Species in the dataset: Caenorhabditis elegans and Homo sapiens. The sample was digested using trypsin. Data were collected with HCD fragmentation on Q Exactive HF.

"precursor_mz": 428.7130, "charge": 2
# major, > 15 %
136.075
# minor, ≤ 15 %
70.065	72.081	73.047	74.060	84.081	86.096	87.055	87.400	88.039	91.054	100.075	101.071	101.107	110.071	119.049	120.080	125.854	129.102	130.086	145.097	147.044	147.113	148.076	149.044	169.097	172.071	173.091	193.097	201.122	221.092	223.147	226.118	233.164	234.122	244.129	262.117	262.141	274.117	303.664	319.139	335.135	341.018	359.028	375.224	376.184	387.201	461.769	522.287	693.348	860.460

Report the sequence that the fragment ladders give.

The neutral mass of the precursor (m/z 428.7130, 2+) is 855.411 Da.

y series, C-terminal residue first, counted from water plus a proton (19.018):
y1 147.113: +128.095 = K
y2 262.141: +115.028 = D
y3 375.224: +113.083 = L/I
y4 522.287: +147.063 = F
y6 693.348: +171.061 = possibly G + N
Last y ion to whole peptide (MH+): 163.07 = Y

Beginning at a proton (1.007), read the b ions from the N-terminus:
b2 221.092: +220.085 = possibly G + Y
b3 335.135: +114.043 = N

Given the precursor mass, the b ion at 221.092 and the y ion at 693.348 break bonds that are 57.01 apart: G

The peptide that matches is YGNFIDK, with a calculated mass of 855.413 Da. Note that the steps do not separate L from I.

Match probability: 99%
Assignments:
mz,ion
84.081,imm. K-NH3
86.096,imm. L/I
87.055,imm. N
88.039,imm. D
101.107,imm. K
120.080,imm. F
129.102,y1-H2O
130.086,y1-NH3
136.075,imm. Y
147.113,y1
172.071,internal GN
193.097,a2
221.092,b2
234.122,internal NF-CO
244.129,y2-H2O
262.117,internal NF
262.141,y2
319.139,internal GNF
335.135,b3
375.224,y3
376.184,internal FID
522.287,y4
693.348,y6